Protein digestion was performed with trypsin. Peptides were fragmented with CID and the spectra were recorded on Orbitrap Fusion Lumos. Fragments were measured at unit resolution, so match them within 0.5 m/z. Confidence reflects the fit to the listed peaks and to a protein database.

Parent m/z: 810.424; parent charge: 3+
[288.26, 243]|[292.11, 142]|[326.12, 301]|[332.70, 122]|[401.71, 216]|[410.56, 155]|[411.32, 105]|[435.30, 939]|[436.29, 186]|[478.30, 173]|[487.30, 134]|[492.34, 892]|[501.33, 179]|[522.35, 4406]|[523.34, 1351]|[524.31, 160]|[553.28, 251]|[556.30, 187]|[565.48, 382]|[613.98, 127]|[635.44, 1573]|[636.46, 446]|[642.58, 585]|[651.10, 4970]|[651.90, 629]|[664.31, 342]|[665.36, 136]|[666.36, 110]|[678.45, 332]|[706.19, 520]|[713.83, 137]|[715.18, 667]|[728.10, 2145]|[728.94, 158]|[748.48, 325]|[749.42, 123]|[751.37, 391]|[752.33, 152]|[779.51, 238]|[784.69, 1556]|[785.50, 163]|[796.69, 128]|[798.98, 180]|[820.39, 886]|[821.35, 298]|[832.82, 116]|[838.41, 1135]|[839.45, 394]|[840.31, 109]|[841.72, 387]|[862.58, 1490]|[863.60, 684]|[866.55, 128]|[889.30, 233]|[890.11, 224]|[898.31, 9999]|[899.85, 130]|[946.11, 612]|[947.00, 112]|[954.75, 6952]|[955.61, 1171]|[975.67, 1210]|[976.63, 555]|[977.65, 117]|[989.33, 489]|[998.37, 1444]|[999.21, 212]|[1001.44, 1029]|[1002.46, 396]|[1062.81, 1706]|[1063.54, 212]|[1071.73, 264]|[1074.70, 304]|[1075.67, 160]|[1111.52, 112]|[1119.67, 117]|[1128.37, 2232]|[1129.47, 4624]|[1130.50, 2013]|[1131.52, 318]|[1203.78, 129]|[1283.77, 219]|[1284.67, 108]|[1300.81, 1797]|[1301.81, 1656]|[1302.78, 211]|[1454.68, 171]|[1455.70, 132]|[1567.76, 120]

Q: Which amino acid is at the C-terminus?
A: Arginine, R.

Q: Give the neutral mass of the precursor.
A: It is 2428.250 Da, since (m/z − 1.00728) × 3 gives that value.

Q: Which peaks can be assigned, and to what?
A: y2 (288.26), y3 (435.30), y4 (522.35), y5 (635.44), y6 (748.48), y7 (862.58), y8 (975.67), y9 (1074.70), y10 (1203.78), y11 (1300.81), y11++ (651.10), y12++ (715.18), b4 (664.31), b5 (751.37), b6 (838.41), b7 (1001.44), b8 (1129.47), b10++ (678.45), b11 (1454.68), b11++ (728.10), b12 (1567.76), b12++ (784.69), b13++ (841.72), b14++ (898.31), b15++ (954.75), b16++ (998.37), b17++ (1071.73), b18++ (1128.37), y11-NH3 (1283.77), b6-H2O (820.39), b17-H2O++ (1062.81), y3 iso1 (436.29), y4 iso1 (523.34), y5 iso1 (636.46), b4 iso1 (665.36), y6 iso1 (749.42), b5 iso1 (752.33), b6-H2O iso1 (821.35), b6 iso1 (839.45), y7 iso1 (863.60), b7 iso1 (1002.46), y9 iso1 (1075.67), b8 iso1 (1130.50), y11-NH3 iso1 (1284.67), y11 iso1 (1301.81), b11 iso1 (1455.70)

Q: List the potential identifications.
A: (+229.16)-TM(+15.99)ADSSYQPEVLNILSFLR, probability 0.99

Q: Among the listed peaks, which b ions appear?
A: b4, b5, b6, b7, b8, b10, b11, b12, b13, b14, b15, b16, b17 and b18.

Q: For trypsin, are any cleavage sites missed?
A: None were missed.

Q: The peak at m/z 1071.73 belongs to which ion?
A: mz=1071.73; ion=b17++; description=the first 17 residues (TMADSSYQPEVLNILSF), charge 2+